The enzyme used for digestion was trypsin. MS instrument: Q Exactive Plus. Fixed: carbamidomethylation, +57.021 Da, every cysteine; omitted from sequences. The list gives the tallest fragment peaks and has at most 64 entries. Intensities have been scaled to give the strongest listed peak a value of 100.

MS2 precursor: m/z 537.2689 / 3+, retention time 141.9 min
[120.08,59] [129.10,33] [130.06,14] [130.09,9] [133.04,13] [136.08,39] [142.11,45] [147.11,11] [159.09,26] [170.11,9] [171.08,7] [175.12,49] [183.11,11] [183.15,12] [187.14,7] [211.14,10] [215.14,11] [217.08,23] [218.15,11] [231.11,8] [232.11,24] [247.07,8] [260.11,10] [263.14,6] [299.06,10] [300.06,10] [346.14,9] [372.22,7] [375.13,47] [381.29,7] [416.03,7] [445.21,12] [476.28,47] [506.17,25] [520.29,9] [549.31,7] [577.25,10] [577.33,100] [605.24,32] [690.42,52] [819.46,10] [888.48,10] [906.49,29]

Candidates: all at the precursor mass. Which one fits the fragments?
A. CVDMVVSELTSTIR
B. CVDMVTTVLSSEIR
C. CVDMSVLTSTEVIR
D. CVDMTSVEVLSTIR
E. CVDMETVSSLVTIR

Result: A, CVDMVVSELTSTIR. Matched ions (b and y): 10 for A, 5 for B, 4 for C, 5 for D and 4 for E.

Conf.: 99%
Peaks accounted for:
- y1, 175.12
- y4, 476.28
- y5, 577.33
- y6, 690.42
- y7, 819.46
- y8, 906.49
- b2, 260.11
- b3, 375.13
- b4, 506.17
- b5, 605.24
- y3-NH3, 372.22
- y8-H2O, 888.48
- a1, 133.04
- a2, 232.11
- a5, 577.25
- internal LT-CO, 187.14
- internal LT, 215.14
- internal SE, 217.08
- internal MV, 231.11
- internal DM, 247.07
- internal VDM, 346.14
- internal VDMV, 445.21